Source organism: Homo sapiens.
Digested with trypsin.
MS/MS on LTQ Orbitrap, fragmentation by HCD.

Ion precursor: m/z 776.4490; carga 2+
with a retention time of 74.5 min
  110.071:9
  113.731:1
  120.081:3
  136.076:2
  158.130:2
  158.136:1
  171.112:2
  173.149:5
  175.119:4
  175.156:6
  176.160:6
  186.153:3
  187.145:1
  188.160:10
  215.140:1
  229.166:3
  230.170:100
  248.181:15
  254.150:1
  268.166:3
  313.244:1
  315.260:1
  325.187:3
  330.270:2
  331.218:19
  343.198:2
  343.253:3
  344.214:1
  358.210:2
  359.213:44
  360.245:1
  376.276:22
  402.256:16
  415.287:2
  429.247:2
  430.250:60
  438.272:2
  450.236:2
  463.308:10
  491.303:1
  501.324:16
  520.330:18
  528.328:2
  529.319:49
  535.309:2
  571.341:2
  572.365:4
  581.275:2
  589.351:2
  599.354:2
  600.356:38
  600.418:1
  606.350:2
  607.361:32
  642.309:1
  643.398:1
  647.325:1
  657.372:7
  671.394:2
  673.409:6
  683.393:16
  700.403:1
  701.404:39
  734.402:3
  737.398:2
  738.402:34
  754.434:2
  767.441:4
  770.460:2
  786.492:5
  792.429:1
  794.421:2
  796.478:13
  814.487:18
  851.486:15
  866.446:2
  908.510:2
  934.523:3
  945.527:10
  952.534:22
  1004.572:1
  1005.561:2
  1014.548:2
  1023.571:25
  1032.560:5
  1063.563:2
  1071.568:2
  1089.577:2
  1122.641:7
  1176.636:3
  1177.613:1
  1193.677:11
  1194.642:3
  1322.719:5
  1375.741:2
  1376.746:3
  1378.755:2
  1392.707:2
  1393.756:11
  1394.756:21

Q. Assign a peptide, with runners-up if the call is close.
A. [TMT6plex]-EAVATIMSGSK[TMT6plex] - 99%

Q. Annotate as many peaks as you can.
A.
376.28 y1 +K[TMT6plex]
463.31 y2 +S
520.33 y3 +G
607.36 y4 +S
738.40 y5 +M
851.49 y6 +I
952.53 y7 +T
1023.57 y8 +A
1122.64 y9 +V
1193.68 y10 +A
359.21 b1 +[TMT6plex]-E
430.25 b2 +A
529.32 b3 +V
600.36 b4 +A
701.40 b5 +T
814.49 b6 +I
945.53 b7 +M
1032.56 b8 +S
1089.58 b9 +G
589.35 y4-H2O
934.52 y7-H2O
1005.56 y8-H2O
683.39 b5-H2O
796.48 b6-H2O
1014.55 b8-H2O
1071.57 b9-H2O
331.22 a1
402.26 a2
501.32 a3
673.41 a5
786.49 a6
1004.57 a8
767.44 precursor-H2O^2
171.11 internal AV
187.15 internal TI-CO
215.14 internal TI
343.20 internal AVAT
230.17 cleaved tag

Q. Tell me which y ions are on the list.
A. y1, y2, y3, y4, y5, y6, y7, y8, y9 and y10.